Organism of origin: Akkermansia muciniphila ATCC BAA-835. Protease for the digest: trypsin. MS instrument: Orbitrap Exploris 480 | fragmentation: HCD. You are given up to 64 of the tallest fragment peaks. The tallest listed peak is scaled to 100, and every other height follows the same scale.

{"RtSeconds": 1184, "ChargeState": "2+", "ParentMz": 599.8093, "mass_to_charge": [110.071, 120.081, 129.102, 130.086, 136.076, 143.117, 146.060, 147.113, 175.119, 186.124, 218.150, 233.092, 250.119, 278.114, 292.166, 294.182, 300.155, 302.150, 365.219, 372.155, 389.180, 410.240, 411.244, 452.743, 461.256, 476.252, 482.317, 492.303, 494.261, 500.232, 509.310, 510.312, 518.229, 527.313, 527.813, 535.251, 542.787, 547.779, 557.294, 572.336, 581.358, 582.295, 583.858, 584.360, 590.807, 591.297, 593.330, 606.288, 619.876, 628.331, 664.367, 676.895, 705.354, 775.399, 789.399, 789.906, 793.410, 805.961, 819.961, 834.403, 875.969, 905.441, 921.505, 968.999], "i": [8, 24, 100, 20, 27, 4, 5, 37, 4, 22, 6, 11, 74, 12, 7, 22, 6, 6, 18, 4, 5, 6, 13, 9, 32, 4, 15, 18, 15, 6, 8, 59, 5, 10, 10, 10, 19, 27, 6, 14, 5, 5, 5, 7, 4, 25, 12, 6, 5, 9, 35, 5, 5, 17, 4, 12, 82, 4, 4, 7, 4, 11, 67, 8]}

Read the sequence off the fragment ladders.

Neutral mass 1197.604 Da (precursor m/z 599.8093, 2+).

Reading the y ions from the C-terminus, with water plus a proton (19.018) as the start:
y1 147.113: +128.095 = K
y2 294.182: +147.069 = F
y3 365.219: +71.037 = A
y4 494.261: +129.042 = E
y5 593.330: +99.069 = V
y6 664.367: +71.037 = A
y7 793.410: +129.043 = E
y8 921.505: +128.095 = K
From the last y ion up to MH+: 277.11 = maybe N + Y; order not shown

Series: b; read from: N-terminus; start: a proton (1.007):
b2 278.114: +277.107 = maybe N + Y; order not shown
b4 535.251: +257.137 = maybe E + K, or R + T; order not shown
b5 606.288: +71.037 = A
b6 705.354: +99.066 = V
b7 834.403: +129.049 = E
b8 905.441: +71.038 = A
Delta (MH+ - H2O - last b): 275.16 = maybe F + K; order not shown

Combined: [277.107 Da]KEAVEAFK. These steps give only the mass of each gap.

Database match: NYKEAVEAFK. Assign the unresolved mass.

Gap 277.107 -> NY (277.106)
Calculated mass 1197.603 Da; observed 1197.604 Da.

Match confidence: 0.99
Fragment ions:
| m/z | ion |
|---|---|
| 147.113 | y1+ |
| 294.182 | y2+ |
| 365.219 | y3+ |
| 494.261 | y4+ |
| 593.330 | y5+ |
| 664.367 | y6+ |
| 793.410 | y7+ |
| 921.505 | y8+ |
| 461.256 | y8++ |
| 542.787 | y9++ |
| 278.114 | b2+ |
| 535.251 | b4+ |
| 606.288 | b5+ |
| 705.354 | b6+ |
| 834.403 | b7+ |
| 905.441 | b8+ |
| 129.102 | y1-H2O+ |
| 130.086 | y1-NH3+ |
| 476.252 | y4-H2O+ |
| 775.399 | y7-H2O+ |
| 452.743 | y8-NH3++ |
| 389.180 | b3-NH3+ |
| 518.229 | b4-NH3+ |
| 250.119 | a2+ |
| 590.807 | precursor-H2O++ |
| 591.297 | precursor-NH3++ |
| 292.166 | YK internal |
| 300.155 | EAV internal |
| 120.081 | Imm-F |
| 136.076 | Imm-Y |